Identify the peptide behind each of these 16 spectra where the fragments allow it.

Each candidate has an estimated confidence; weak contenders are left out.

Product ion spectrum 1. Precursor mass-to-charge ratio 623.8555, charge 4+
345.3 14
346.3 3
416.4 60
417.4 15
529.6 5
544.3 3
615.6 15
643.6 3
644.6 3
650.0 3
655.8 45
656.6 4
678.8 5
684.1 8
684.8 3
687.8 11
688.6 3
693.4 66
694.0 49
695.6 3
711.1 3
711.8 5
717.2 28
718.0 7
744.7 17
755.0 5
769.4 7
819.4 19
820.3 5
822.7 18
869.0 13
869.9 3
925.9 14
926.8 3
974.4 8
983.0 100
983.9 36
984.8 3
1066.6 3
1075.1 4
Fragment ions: 345.3 (y3), 416.4 (y4), 529.6 (y5), 643.6 (y6), 819.4 (b15²⁺), 869.0 (b16²⁺), 925.9 (b17²⁺), 693.4 (b19³⁺), 655.8 (b18³⁺ or b12-H2O²⁺), 417.4 (y4 iso1)
Suggested sequence: GLFIIDKEGIIQHATVNNLAIGR
Estimated probability: 90%
Also possible: none
PTMs: none
Calculated mass: 2491.3911 Da
Explained intensity: 41%
Observed mass: 2491.393 Da

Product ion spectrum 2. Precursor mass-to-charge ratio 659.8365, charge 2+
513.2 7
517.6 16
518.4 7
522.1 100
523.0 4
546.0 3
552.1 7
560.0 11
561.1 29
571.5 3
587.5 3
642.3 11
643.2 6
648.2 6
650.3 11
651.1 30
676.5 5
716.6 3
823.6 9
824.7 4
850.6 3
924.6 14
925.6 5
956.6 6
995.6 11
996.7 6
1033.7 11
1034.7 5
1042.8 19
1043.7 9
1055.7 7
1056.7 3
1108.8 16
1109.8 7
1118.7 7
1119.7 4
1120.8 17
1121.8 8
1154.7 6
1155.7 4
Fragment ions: 676.5 (y5), 823.6 (y6), 924.6 (y7), 995.6 (y8), 1108.8 (y9), 651.1 (precursor-H2O²⁺), 824.7 (y6 iso1), 925.6 (y7 iso1), 996.7 (y8 iso1), 1109.8 (y9 iso1)
Suggested sequence: PILATFEDQER
Estimated probability: 99%
Also possible: none
PTMs: none
Calculated mass: 1317.6565 Da
Explained intensity: 24%
Organism: Selaginella moellendorffii
Observed mass: 1317.658 Da

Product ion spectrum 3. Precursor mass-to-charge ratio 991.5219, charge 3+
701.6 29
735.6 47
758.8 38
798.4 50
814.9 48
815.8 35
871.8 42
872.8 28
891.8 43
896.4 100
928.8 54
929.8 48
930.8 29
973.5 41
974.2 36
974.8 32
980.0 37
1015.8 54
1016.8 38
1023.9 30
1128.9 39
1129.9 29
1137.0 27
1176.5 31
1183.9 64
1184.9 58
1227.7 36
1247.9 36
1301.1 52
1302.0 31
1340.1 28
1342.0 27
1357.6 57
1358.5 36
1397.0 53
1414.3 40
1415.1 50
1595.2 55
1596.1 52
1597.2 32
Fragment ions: 871.8 (y8), 928.8 (y9), 1015.8 (y10), 1128.9 (y11), 758.8 (b15²⁺), 1301.1 (b26²⁺), 1357.6 (b27²⁺), 701.6 (b7 or y6), 814.9 (y7 or b16²⁺), 1137.0 (y22²⁺ or b23²⁺), 872.8 (y8 iso1), 1016.8 (y10 iso1), 1129.9 (y11 iso1)
Suggested sequence: ALVSGWSDLGDDDLAISEISGGITNLLLK
Estimated probability: 90%
Also possible: none
PTMs: none
Calculated mass: 2971.5390 Da
Explained intensity: 32%
Observed mass: 2971.544 Da

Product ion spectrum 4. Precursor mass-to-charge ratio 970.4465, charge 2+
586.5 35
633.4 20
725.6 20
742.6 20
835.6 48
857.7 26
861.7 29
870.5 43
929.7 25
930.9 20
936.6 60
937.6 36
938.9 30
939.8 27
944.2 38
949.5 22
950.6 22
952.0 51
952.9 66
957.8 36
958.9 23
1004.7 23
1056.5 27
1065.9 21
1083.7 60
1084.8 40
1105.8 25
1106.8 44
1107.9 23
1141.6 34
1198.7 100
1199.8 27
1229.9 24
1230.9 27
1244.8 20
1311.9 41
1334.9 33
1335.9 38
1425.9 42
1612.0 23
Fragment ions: 633.4 (y6), 835.6 (y8), 936.6 (y9), 1083.7 (y10), 1198.7 (y11), 1311.9 (y12), 1425.9 (y13), 1612.0 (y14), 742.6 (b6), 857.7 (b7), 1004.7 (b8), 1105.8 (b9), 861.7 (y15-H2O²⁺), 725.6 (b6-NH3), 937.6 (y9 iso1), 1084.8 (y10 iso1), 1199.8 (y11 iso1)
Suggested sequence: VTQWNLDFTSDSEQGGR
Estimated probability: 99%
Also possible: none
PTMs: none
Calculated mass: 1938.8708 Da
Explained intensity: 47%
Observed mass: 1938.878 Da

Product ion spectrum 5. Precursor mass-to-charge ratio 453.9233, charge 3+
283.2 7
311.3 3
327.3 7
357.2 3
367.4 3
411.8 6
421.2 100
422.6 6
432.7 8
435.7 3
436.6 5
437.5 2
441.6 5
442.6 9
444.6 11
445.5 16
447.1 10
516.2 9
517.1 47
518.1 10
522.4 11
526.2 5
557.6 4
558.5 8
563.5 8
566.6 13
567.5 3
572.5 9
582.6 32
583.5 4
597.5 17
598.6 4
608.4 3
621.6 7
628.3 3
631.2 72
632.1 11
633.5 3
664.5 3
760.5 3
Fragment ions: 608.4 (y5), 582.6 (y10²⁺), 631.2 (y11²⁺), 327.3 (b6²⁺), 421.2 (y11³⁺ or b4-H2O)
Suggested sequence: VPIEITVGEM[+15.9949]KK
Estimated probability: 90%
Also possible: none
PTMs: oxidation on M10
Calculated mass: 1358.7479 Da
Explained intensity: 43%
Observed mass: 1358.748 Da

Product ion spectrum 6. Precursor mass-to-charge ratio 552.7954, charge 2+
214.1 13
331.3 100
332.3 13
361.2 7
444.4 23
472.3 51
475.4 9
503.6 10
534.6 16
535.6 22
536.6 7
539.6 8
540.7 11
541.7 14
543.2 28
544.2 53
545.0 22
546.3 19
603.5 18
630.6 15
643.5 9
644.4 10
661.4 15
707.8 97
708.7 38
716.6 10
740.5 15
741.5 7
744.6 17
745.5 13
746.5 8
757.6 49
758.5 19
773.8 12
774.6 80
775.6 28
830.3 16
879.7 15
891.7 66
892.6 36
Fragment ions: 331.3 (y3), 444.4 (y4), 630.6 (y5), 744.6 (y6), 891.7 (y7), 503.6 (y8²⁺), 361.2 (b3), 475.4 (b4), 661.4 (b5), 774.6 (b6), 643.5 (b5-H2O), 644.4 (b5-NH3), 757.6 (b6-NH3), 544.2 (precursor-H2O²⁺), 758.5 (b6-NH3 iso1), 775.6 (b6 iso1), 892.6 (y7 iso1)
Suggested sequence: VNFNWIPSK
Estimated probability: 99%
Also possible: none
PTMs: none
Calculated mass: 1103.5764 Da
Explained intensity: 54%
Observed mass: 1103.576 Da

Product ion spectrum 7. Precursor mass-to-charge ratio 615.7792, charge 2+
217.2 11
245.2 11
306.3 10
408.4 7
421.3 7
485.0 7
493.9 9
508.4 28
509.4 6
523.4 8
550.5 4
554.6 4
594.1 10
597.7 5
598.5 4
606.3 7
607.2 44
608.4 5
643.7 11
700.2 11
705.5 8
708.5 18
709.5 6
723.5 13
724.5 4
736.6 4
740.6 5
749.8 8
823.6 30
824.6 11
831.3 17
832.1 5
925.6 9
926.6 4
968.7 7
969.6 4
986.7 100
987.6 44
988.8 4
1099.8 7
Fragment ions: 306.3 (y2), 421.3 (y3), 508.4 (y4), 708.5 (y6), 823.6 (y7), 986.7 (y8), 493.9 (y8²⁺), 1099.8 (y9), 550.5 (y9²⁺), 245.2 (b2), 408.4 (b3), 523.4 (b4), 723.5 (b6), 925.6 (b8), 968.7 (y8-H2O), 485.0 (y8-H2O²⁺), 606.3 (b5-H2O), 705.5 (b6-H2O), 217.2 (a2), 607.2 (precursor-H2O²⁺), 509.4 (y4 iso1), 709.5 (y6 iso1), 724.5 (b6 iso1), 824.6 (y7 iso1), 926.6 (b8 iso1), 987.6 (y8 iso1)
Suggested sequence: MLYDTVSDMR
Estimated probability: 99%
Also possible: none
PTMs: none
Calculated mass: 1229.5420 Da
Explained intensity: 81%
Organism: Selaginella moellendorffii
Observed mass: 1229.544 Da

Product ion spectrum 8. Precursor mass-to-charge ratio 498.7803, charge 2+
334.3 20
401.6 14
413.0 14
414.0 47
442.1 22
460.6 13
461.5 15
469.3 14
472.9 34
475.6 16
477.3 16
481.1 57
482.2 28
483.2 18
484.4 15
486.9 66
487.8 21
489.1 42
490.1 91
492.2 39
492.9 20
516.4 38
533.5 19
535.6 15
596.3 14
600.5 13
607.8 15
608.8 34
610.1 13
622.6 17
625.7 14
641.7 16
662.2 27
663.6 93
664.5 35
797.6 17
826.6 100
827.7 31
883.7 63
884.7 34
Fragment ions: 401.6 (y3), 516.4 (y4), 663.6 (y5), 826.6 (y6), 414.0 (y6²⁺), 883.7 (y7), 334.3 (b3), 596.3 (b5), 490.1 (precursor-H2O²⁺), 664.5 (y5 iso1), 827.7 (y6 iso1), 884.7 (y7 iso1)
Suggested sequence: IGYFDIIR
Estimated probability: 99%
Also possible: none
PTMs: none
Calculated mass: 995.5440 Da
Explained intensity: 47%
Observed mass: 995.546 Da

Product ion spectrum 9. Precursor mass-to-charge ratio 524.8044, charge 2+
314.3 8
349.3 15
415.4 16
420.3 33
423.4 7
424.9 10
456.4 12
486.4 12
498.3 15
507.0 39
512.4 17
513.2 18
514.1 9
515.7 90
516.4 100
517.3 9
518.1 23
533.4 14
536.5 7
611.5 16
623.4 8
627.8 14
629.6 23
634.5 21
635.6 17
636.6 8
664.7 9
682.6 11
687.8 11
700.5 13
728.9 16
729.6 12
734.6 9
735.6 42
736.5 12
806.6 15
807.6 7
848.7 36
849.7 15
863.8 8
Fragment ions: 349.3 (y3), 420.3 (y4), 533.4 (y5), 634.5 (y6), 735.6 (y7), 848.7 (y8), 424.9 (y8²⁺), 314.3 (b3), 415.4 (b4), 629.6 (b6), 700.5 (b7), 498.3 (b5-H2O), 611.5 (b6-H2O), 682.6 (b7-H2O), 515.7 (precursor-H2O²⁺), 736.5 (y7 iso1), 849.7 (y8 iso1)
Suggested sequence: SLLTTIASSR
Estimated probability: 99%
Also possible: none
PTMs: none
Calculated mass: 1047.5924 Da
Explained intensity: 50%
Organism: Selaginella moellendorffii
Observed mass: 1047.594 Da

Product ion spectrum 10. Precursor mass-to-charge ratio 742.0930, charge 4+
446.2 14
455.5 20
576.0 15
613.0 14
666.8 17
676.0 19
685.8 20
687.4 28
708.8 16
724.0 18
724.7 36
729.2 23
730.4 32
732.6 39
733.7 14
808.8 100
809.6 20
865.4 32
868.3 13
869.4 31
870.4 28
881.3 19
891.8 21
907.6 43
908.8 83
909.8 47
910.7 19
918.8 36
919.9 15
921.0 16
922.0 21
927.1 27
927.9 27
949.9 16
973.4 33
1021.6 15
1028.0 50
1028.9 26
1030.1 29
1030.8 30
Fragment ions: 808.8 (y14²⁺), 865.4 (y15²⁺), 908.8 (y16²⁺), 973.4 (y17²⁺), 1030.1 (y18²⁺), 576.0 (b10²⁺), 676.0 (b12²⁺), 732.6 (b13²⁺), 687.4 (y12²⁺ or y18³⁺)
Suggested sequence: GHSYSEM[+15.9949]VNESIIEAVDSLNPFM[+15.9949]HAR
Estimated probability: 90%
Also possible: none
PTMs: oxidation on M7 and oxidation on M23
Calculated mass: 2964.3382 Da
Explained intensity: 34%
Observed mass: 2964.343 Da

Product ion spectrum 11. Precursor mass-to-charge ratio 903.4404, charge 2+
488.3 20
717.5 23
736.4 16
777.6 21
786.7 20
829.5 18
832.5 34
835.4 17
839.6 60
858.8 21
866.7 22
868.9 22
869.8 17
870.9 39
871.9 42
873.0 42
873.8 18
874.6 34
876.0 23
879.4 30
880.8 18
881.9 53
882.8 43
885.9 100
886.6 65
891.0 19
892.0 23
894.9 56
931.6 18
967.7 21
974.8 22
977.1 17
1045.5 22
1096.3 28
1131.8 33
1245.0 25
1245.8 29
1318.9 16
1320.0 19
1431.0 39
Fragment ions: 974.8 (y8), 1318.9 (y11), 717.5 (b6), 832.5 (b7), 1131.8 (b9), 894.9 (precursor-H2O²⁺)
Suggested sequence: RDTDNDDWIIADTKK
Estimated probability: 90%
Also possible: none
PTMs: none
Calculated mass: 1804.8592 Da
Explained intensity: 15%
Organism: Selaginella moellendorffii
Observed mass: 1804.866 Da

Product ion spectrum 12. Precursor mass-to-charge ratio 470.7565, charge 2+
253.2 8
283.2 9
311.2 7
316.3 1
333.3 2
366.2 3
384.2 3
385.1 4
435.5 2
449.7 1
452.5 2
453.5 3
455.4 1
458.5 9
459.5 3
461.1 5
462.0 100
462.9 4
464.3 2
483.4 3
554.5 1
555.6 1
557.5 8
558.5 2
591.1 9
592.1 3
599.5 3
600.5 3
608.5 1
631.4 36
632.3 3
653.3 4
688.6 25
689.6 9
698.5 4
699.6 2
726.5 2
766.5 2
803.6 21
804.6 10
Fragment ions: 458.5 (y4), 557.5 (y5), 688.6 (y6), 803.6 (y7), 253.2 (b2), 384.2 (b3), 483.4 (b4), 653.3 (b6), 366.2 (b3-H2O), 462.0 (precursor-H2O²⁺), 459.5 (y4 iso1), 558.5 (y5 iso1), 689.6 (y6 iso1), 804.6 (y7 iso1)
Suggested sequence: HDMVAVIR
Estimated probability: 99%
Also possible: none
PTMs: none
Calculated mass: 939.4960 Da
Explained intensity: 65%
Organism: Selaginella moellendorffii
Observed mass: 939.498 Da

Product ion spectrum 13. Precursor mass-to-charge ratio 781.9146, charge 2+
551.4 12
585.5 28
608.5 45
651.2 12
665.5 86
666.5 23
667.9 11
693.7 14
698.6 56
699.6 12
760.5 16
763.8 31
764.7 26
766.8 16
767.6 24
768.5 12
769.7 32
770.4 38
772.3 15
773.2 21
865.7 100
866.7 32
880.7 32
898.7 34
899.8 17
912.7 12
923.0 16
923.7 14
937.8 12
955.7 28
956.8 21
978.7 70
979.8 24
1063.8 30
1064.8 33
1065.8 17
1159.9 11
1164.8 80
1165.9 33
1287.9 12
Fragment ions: 551.4 (y4), 608.5 (y5), 665.5 (y6), 865.7 (y8), 978.7 (y9), 1164.8 (y10), 585.5 (b5), 698.6 (b6), 898.7 (b8), 955.7 (b9), 1159.9 (b11), 1287.9 (b12), 767.6 (b7-H2O), 937.8 (b9-H2O), 773.2 (precursor-H2O²⁺), 666.5 (y6 iso1), 699.6 (b6 iso1), 768.5 (b7-H2O iso1), 866.7 (y8 iso1), 899.8 (b8 iso1), 956.8 (b9 iso1), 979.8 (y9 iso1), 1165.9 (y10 iso1)
Suggested sequence: DLGLWLSLGGFQEK
Estimated probability: 99%
Also possible: none
PTMs: none
Calculated mass: 1561.8140 Da
Explained intensity: 69%
Observed mass: 1561.815 Da

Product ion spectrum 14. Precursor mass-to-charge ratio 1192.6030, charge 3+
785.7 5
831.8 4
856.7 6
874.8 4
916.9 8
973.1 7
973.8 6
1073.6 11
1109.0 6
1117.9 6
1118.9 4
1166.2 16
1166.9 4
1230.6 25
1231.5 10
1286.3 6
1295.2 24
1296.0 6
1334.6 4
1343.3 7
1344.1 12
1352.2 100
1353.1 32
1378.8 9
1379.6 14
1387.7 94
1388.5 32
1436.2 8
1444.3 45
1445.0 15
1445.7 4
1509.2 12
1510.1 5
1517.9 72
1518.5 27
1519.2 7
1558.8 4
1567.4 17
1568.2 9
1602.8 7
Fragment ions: 916.9 (y17²⁺), 973.1 (y18²⁺)
Suggested sequence: TTVAAVFIANEENATVLGIGADALM[+15.9949]DAHELDFLK
Estimated probability: 60%
Also possible: anything else, 40%
Observed mass: 3574.787 Da

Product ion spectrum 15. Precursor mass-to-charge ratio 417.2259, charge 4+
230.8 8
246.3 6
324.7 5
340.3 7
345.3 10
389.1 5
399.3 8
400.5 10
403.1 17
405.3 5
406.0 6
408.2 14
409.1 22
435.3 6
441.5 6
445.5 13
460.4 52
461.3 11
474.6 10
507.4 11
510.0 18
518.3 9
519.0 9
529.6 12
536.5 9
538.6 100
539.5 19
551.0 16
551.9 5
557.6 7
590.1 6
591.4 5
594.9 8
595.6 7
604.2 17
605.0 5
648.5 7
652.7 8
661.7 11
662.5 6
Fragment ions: 246.3 (y2), 345.3 (y3), 460.4 (y4), 591.4 (y5), 648.5 (y6), 510.0 (b9²⁺), 538.6 (b10²⁺), 604.2 (b11²⁺), 403.1 (b11³⁺), 661.7 (b12²⁺), 474.6 (b13³⁺), 507.4 (b14³⁺), 529.6 (b10-H2O²⁺), 594.9 (b11-H2O²⁺), 461.3 (y4 iso1)
Suggested sequence: HVVFGHVLEGMDVVK
Estimated probability: 99%
Also possible: none
PTMs: none
Calculated mass: 1664.8708 Da
Explained intensity: 57%
Observed mass: 1664.874 Da

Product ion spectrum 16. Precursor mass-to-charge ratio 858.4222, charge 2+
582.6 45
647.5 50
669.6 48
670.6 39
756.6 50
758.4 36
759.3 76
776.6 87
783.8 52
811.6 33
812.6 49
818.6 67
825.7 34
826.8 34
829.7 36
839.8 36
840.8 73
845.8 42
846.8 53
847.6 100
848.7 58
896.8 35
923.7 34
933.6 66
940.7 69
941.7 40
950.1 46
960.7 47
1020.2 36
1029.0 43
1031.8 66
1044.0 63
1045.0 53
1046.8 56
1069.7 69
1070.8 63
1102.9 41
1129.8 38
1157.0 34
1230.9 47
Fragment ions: 647.5 (y5), 776.6 (y6), 847.6 (y7), 960.7 (y8), 1031.8 (y9), 1102.9 (y10), 1230.9 (y11), 756.6 (b8), 940.7 (b10), 1069.7 (b11), 848.7 (y7 iso1), 941.7 (b10 iso1)
Suggested sequence: DGAEIQAALAEWTGQR
Estimated probability: 90%
Also possible: none
PTMs: none
Calculated mass: 1714.8275 Da
Explained intensity: 35%
Organism: Selaginella moellendorffii
Observed mass: 1714.830 Da

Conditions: The sample comes from Selaginella moellendorffii. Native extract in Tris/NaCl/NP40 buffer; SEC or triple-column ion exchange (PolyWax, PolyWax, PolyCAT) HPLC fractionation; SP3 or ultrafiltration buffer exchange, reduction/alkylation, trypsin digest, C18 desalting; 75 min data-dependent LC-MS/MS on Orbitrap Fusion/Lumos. Enzyme used for proteolysis: trypsin. The instrument used was Orbitrap Fusion Lumos. Expect fragment mass errors of up to 0.5 m/z.